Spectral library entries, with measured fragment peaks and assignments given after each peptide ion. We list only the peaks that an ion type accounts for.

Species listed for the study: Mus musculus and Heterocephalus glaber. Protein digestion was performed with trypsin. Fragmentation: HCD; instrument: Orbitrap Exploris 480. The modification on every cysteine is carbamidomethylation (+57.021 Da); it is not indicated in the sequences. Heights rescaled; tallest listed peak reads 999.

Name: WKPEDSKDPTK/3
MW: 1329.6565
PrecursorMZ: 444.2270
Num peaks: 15
129.1023 999 y1-H2O
130.0865 38 y1-NH3
147.1129 53 y1
158.0928 19 b2^2
159.0918 111 immonium W
248.1616 50 y2
298.1561 132 b2-NH3
327.1985 19 y3-H2O
338.1885 39 y6^2
345.2139 216 y3
460.2358 59 y4
508.7500 165 y9^2
675.3732 34 y6
790.3981 69 y7
919.4433 60 y8
Conf.: secure

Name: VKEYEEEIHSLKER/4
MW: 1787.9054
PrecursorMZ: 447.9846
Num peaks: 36
110.0716 432 immonium H
136.0759 447 immonium Y
175.1188 209 y1
241.0819 109 EE-H2O internal
251.1507 69 IH internal
259.0937 145 EE internal
265.1187 160 EY-CO internal
293.1133 99 EY internal
304.1628 142 y2
316.6922 68 y5^2
357.2150 104 b3
376.2150 230 y6-H2O^2
385.2193 839 y6^2
421.2103 84 KEY internal
422.1542 82 EYE internal
432.2554 210 y3
441.7630 378 y7^2
497.2790 275 y8-H2O^2
506.2840 341 y8^2
545.3402 268 y4
550.2518 78 KEYE internal
561.7993 411 y9-H2O^2
563.9574 197 y13^3
564.2872 226 y13^3 iso1
570.8042 444 y9^2
615.3488 69 y5-NH3
626.3179 262 y10-H2O^2
632.3734 999 y5
635.3306 196 y10^2
716.8604 177 y11^2
752.4167 63 y6-NH3
769.4352 512 y6
772.3596 67 y12-H2O^2
772.8699 117 y12-NH3^2
781.3846 132 y12^2
781.8834 163 y12^2 iso1
Conf.: secure

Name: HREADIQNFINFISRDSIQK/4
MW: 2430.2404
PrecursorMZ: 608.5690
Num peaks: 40
110.0716 47 immonium H
120.0808 267 immonium F
129.1022 166 y1-H2O
130.0864 64 y1-NH3
147.1131 128 y1
173.1289 103 IS-CO internal
183.1135 71 IS-H2O internal
201.1238 104 IS internal
234.1242 136 NF-CO internal
257.1625 63 y2-H2O
258.1458 88 y2-NH3
262.1193 70 NF internal
275.1716 63 y2
305.1408 999 b5^2
361.6834 129 b6^2
375.2030 78 NFI internal
425.7112 412 b7^2
474.2181 92 b8-NH3^2
475.2886 72 y4
482.7346 292 b8^2
494.2486 72 b4
547.3046 66 y9^2
547.7601 49 b9-NH3^2
556.2664 110 b9^2
592.2578 55 b5-NH3
595.8107 72 y10-NH3^2
604.3212 236 y10^2
660.8702 249 y11^2
722.3573 399 b6
734.4005 126 y12^2
782.9130 65 y13-NH3^2
791.4205 252 y13^2
833.4404 152 y7
846.9504 146 y14-NH3^2
850.4144 83 b7
946.5372 120 y8
964.4521 83 b8
1093.6033 103 y9
1207.6510 138 y10
1320.7089 54 y11
Conf.: secure

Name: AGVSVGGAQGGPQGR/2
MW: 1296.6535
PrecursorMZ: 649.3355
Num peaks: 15
159.1133 62 VS-CO internal
169.0965 37 VS-H2O internal
187.1078 81 VS internal
226.1198 42 PQ internal
228.1325 52 b3
297.1568 241 b4-H2O
315.1662 89 b4
396.2293 55 b5-H2O
571.2925 199 y6
699.3556 116 y7
770.3880 85 y8
827.4156 243 y9
884.4344 999 y10
983.5026 205 y11
1070.5421 161 y12
Conf.: secure

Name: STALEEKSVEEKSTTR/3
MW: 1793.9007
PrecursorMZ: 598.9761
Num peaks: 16
161.0922 598 a2
189.0876 258 b2
242.1142 757 b3-H2O
260.1239 331 b3
352.1912 409 y6-H2O^2
464.2444 561 y4
582.8192 333 y10^2
592.3435 335 y5
647.3380 381 y11^2
702.8519 532 y12-H2O^2
711.8542 502 y12^2
768.3998 658 y13^2
803.9230 999 y14^2
850.4286 439 y7
949.4859 307 y8
1036.5276 639 y9
Conf.: secure